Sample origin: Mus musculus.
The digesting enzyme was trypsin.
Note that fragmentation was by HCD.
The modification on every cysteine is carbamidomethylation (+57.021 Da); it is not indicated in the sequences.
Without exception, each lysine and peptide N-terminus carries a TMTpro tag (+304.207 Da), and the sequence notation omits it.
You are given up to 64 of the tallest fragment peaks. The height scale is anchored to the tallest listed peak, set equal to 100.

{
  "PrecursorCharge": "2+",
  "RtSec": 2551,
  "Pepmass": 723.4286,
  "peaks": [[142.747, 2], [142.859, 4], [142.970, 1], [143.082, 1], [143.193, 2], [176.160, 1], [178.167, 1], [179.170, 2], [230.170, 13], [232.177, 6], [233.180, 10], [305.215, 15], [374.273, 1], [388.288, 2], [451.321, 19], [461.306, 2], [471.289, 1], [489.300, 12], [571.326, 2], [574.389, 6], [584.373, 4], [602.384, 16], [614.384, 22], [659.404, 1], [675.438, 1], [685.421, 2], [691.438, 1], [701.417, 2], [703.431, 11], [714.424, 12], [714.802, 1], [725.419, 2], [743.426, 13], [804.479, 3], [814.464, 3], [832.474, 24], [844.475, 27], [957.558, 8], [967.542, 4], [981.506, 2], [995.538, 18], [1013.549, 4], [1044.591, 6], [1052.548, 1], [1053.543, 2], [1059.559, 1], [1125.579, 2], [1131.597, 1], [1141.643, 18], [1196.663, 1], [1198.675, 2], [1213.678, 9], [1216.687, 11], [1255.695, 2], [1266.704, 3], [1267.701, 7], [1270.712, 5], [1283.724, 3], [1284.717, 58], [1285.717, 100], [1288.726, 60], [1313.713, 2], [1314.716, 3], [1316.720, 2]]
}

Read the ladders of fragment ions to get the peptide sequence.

At charge 2+, a precursor m/z of 723.4286 gives a neutral mass of 1444.843 Da.

Series: y; read from: C-terminus; start: water plus a proton (19.018):
y1 451.321: +432.303 = K(+304.21)
y2 614.384: +163.063 = Y
y3 743.426: +129.042 = E
y4 844.475: +101.049 = T
y5 957.558: +113.083 = L/I
y6 1044.591: +87.033 = S
Taking the last y ion from MH+ leaves 401.26 = P with the terminal +304.21

b series, N-terminal end first, starting from the mass of a proton (1.007):
b2 489.300: +488.293 = a gap that may be P + S, after taking off the terminal +304.21 (this step gives no order)
b3 602.384: +113.084 = L/I
b4 703.431: +101.047 = T
b5 832.474: +129.043 = E
b6 995.538: +163.064 = Y
The gap from the last b ion to the whole peptide (MH+, less water) is 432.30, which corresponds to K(+304.21)

The sequence assigned to this spectrum is PSLTEYK, and its computed mass is 1444.842 Da. The ladders do not distinguish L from I.

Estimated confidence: high, 99%
Peaks accounted for: [(844.475, "y(4)"), (832.474, "b(5)"), (614.384, "y(2)"), (451.321, "y(1)"), (995.538, "b(6)"), (602.384, "b(3)"), (305.215, "tag ion"), (743.426, "y(3)"), (489.300, "b(2)"), (714.424, "precursor-H2O++"), (703.431, "b(4)"), (957.558, "y(5)"), (1044.591, "y(6)"), (574.389, "a(3)"), (584.373, "b(3)-H2O"), (967.542, "a(6)"), (814.464, "b(5)-H2O"), (804.479, "a(5)"), (725.419, "y(3)-H2O"), (461.306, "a(2)"), (685.421, "b(4)-H2O"), (471.289, "b(2)-H2O"), (675.438, "a(4)"), (374.273, "a(1)")]